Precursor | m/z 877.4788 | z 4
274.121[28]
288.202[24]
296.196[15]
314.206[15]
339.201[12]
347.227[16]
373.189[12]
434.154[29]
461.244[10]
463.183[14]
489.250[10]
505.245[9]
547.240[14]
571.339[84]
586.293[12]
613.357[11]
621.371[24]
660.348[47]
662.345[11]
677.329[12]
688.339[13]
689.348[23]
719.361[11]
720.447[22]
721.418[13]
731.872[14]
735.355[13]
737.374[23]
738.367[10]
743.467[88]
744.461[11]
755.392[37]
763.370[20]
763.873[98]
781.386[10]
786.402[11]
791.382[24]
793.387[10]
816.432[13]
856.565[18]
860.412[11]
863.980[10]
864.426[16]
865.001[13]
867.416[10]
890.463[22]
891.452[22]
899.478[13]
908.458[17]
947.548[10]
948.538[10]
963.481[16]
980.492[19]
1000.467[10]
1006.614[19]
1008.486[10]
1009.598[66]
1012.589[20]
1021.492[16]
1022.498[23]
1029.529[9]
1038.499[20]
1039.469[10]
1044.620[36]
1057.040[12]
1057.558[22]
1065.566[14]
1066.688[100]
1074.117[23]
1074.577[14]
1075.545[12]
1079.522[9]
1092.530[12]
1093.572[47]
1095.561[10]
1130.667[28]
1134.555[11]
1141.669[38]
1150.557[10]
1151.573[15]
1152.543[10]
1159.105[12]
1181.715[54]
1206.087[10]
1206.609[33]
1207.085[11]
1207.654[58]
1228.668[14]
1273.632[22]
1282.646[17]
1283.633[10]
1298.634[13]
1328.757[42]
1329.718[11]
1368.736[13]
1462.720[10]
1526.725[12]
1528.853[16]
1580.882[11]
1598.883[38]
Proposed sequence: [+42.0106]-ELQDKVPQLPGFSWIKPC[+57.0215]LSPPNIVYIGLR (doubtful)
Measured neutral mass: 3505.886 Da
What each peak is:
| m/z | ion |
|---|---|
| 288.20 | y(2) |
| 339.20 | internal-PQL |
| 571.34 | y(10)²⁺ |
| 621.37 | y(5) |
| 689.35 | b(12)-NH3²⁺ |
| 720.45 | y(6) |
| 737.37 | b(6)-H2O |
| 738.37 | b(6)-NH3 |
| 755.39 | b(6) |
| 863.98 | y(15)²⁺ |
| 963.48 | b(8)-NH3 |
| 980.49 | b(8) |
| 1044.62 | y(9) |
| 1141.67 | y(10) |
| 1207.65 | y(21)²⁺ |
| 1598.88 | y(14) |

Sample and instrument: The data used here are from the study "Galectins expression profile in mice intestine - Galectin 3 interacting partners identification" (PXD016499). Taxonomy: Mus musculus. Jejunum enterocyte lysates (Triton X-100/NP40); lactose-agarose pull-down with on-bead trypsin/LysC digestion, or Gal3-His Ni-NTA pull-down, SDS-PAGE band, in-gel digestion, StageTip desalting; nanoLC-MS/MS on Q Exactive HF-X or Orbitrap Fusion. Cleavage enzyme: trypsin. Fragmentation mode: HCD.